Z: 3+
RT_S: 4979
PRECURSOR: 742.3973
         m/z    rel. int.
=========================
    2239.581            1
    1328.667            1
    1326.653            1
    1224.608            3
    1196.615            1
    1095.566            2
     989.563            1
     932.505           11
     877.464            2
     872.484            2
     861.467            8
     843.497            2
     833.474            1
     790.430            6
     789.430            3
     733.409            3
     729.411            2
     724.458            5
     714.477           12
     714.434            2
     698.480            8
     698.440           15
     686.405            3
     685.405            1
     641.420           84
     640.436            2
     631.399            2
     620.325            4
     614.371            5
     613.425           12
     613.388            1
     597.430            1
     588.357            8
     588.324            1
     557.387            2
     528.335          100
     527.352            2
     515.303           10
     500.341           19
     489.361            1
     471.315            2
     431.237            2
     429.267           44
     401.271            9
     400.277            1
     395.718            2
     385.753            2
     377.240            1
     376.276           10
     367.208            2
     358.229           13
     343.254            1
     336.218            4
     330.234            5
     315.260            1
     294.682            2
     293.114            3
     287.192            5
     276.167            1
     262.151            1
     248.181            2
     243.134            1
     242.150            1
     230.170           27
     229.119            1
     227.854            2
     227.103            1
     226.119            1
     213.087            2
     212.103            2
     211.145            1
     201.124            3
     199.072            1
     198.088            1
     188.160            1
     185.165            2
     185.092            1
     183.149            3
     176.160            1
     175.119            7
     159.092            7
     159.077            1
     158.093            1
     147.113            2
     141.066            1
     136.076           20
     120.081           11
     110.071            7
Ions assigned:
- imm. F, 120.08
- imm. Y, 136.08
- intact tag, 230.17
- y3²⁺, 294.68
- y1, 376.28
- b1, 377.24
- y3, 588.36
- b3, 620.33
- b4, 733.41
- y5, 789.43
- b5, 790.43
- a6, 833.47
- b6, 861.47
- b7, 932.51
- b8, 1095.57
- a9, 1196.62
- b9, 1224.61
Possible sequences:
* (tmt)-FQDLGAAYEVLSNPDK(tmt) 0.99
Molecular formula: C95[13C]8H159N21[15N]2O31; Calculated monoisotopic mass: 2224.1781 Da; From protein: DnaJ homolog shv (shv, Q9VPQ2); Observed mass: 2224.170 Da; Order taken from the database: Q2-D3, V10-L11, S12-N13, P14-D15

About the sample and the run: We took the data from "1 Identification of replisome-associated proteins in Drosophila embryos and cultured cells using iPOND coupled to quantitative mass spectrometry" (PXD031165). Sampled organism(s): Drosophila melanogaster. Experimental condition: extract: iPOND streptavidin pull-down of EdU-labelled nascent chromatin; multiplexed conditions: EdU pulse and thymidine chase replicates. Cleavage enzyme: trypsin. Fragment ions were generated by HCD.